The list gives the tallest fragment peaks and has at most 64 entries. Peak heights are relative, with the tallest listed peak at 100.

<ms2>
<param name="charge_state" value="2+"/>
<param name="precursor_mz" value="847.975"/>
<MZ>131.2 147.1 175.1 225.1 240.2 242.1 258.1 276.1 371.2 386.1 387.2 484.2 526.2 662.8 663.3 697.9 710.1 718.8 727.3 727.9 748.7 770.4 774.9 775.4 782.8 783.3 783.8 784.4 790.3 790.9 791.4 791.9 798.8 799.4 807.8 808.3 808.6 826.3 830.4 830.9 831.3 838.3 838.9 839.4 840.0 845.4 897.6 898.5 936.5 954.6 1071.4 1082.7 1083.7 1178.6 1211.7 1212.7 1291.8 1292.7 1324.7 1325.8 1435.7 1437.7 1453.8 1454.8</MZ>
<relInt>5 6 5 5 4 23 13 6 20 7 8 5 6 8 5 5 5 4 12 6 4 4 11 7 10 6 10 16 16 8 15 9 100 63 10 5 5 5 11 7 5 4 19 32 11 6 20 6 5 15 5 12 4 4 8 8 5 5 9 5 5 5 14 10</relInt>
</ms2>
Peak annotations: 147.1 y1 +K | 276.1 y2 +E | 954.6 y8 | 1082.7 y9 +K | 1211.7 y10 +E | 1324.7 y11 +L | 662.8 y11^2 | 1453.8 y12 +E | 727.3 y12^2 | 242.1 b2 +IQ | 371.2 b3 +E | 484.2 b4 +L | 897.6 b7 +EKR | 1291.8 b11 | 774.9 b13^2 +QE | 258.1 y2-H2O | 386.1 y3-H2O | 387.2 y3-NH3 | 936.5 y8-H2O | 1435.7 y12-H2O | 225.1 b2-NH3 | 839.4 parent-H2O^2 | 898.5 b7 M+1 | 1083.7 y9 M+1 | 1325.8 y11 M+1 | 1454.8 y12 M+1
Putative peptide: IQELEKRPPTVQEK
Confidence in the match: 0.99
Molecular formula: C74H127N21O24 | Theoretical neutral mass: 1693.9363 Da | Explained intensity: 39% | Backbone bonds with an ion: 9 of 13 | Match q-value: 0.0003 | Protein's organism: Homo sapiens | Neutral mass: 1693.935 Da | Stretches of unproven order: I1-Q2, P8-V11

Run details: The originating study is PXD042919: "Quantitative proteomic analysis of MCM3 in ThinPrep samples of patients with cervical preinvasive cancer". Material from Homo sapiens was analysed. Pilot clinical proteomics study testing whether proteins measured in residual ThinPrep cervical cytology samples (notably MCM3 and EVPL) can discriminate women with no lesion (NILM), ASC-US and low-grade lesion or worse (≥LSIL). These runs are the label-free DDA shotgun analyses of individual patient ThinPrep samples, measured in monthly batches on two Orbitrap instruments; targeted PRM was used for quantification. Recorded for this sample: material: cervical cytology cells (ThinPrep liquid-based sample); method: Orbitrap Fusion Lumos, DDA. Proteins were cut into peptides with trypsin. Fragments were measured at unit resolution, so match them within 0.5 m/z.